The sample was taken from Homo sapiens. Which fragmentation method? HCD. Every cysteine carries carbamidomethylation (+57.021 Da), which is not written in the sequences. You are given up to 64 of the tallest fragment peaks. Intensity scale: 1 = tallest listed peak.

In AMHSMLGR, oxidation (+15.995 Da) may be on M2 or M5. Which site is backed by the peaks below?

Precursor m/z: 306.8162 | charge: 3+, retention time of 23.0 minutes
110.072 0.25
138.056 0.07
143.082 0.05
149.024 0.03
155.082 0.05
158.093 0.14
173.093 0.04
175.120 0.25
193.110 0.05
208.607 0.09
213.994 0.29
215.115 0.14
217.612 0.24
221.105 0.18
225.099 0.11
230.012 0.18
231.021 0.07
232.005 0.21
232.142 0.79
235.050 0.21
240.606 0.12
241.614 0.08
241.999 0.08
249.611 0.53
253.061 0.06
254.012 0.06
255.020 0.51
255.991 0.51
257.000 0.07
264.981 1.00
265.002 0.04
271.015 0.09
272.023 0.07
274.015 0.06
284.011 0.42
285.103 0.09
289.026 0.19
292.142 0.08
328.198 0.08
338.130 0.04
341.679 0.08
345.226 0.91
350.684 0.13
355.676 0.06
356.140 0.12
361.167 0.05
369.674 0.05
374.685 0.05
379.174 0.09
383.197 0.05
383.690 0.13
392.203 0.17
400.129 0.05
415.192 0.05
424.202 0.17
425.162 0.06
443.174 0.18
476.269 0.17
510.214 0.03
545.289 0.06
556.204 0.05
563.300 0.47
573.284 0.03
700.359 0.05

AM(ox)HSMLGR, with M2 as the site. Checked against b4 at 443.174, y4 at 476.269 and y5 at 563.300: M2 fits, no fit for M5.

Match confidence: 0.99
Assignments: 110.072 -> immonium H; 155.082 -> b2-CH4SO; 158.093 -> y1-NH3; 175.120 -> y1; 215.115 -> y2-NH3; 232.142 -> y2; 292.142 -> b3-CH4SO; 328.198 -> y3-NH3; 338.130 -> b3-H2O; 341.679 -> y6-H2O^2; 345.226 -> y3; 350.684 -> y6^2; 356.140 -> b3; 379.174 -> b4-CH4SO; 392.203 -> y7-CH4SO^2; 424.202 -> y7^2; 425.162 -> b4-H2O; 443.174 -> b4; 476.269 -> y4; 510.214 -> b5-CH4SO; 545.289 -> y5-H2O; 556.204 -> b5-H2O; 563.300 -> y5; 700.359 -> y6